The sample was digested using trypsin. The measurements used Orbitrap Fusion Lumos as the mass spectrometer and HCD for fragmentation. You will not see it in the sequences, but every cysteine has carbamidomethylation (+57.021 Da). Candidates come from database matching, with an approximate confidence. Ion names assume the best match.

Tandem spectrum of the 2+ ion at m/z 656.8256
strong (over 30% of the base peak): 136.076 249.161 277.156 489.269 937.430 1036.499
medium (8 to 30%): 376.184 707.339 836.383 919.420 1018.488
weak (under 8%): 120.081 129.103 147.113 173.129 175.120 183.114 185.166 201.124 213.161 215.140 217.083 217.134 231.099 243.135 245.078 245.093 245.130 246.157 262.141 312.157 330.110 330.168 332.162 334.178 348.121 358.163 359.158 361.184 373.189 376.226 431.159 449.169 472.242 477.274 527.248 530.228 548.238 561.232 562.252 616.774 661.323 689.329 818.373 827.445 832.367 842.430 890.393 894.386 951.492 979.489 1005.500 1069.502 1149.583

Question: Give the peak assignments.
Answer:
- y1 +K, 147.113
- y2 +D, 262.141
- y3 +N, 376.184
- y4 +L, 489.269
- y5 +W[Dioxidation], 707.339
- y6 +E, 836.383
- y7 +T, 937.430
- y8 +V, 1036.499
- y9 +L, 1149.583
- b2 +YL, 277.156
- b3 +V, 376.226
- b4 +T, 477.274
- y1-H2O, 129.103
- y3-NH3, 359.158
- y4-NH3, 472.242
- y5-H2O, 689.329
- y6-H2O, 818.373
- y7-H2O, 919.420
- y8-H2O, 1018.488
- a2, 249.161
- VT-CO internal, 173.129
- VT-H2O internal, 183.114
- LV-CO internal, 185.166
- VT internal, 201.124
- LV internal, 213.161
- TE internal, 231.099
- VTE-H2O internal, 312.157
- EW[Dioxidation]-H2O internal, 330.110
- VTE internal, 330.168
- W[Dioxidation]L internal, 332.162
- EW[Dioxidation] internal, 348.121
- TEW[Dioxidation]-H2O internal, 431.159
- TEW[Dioxidation] internal, 449.169
- VTEW[Dioxidation] internal, 548.238
- W[Dioxidation]LND internal, 561.232
- TEW[Dioxidation]L internal, 562.252
- immonium Y, 136.076

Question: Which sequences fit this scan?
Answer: YLVTEW[Dioxidation]LNDK
Match probability: 90%

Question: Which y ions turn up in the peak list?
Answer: y1, y2, y3, y4, y5, y6, y7, y8 and y9.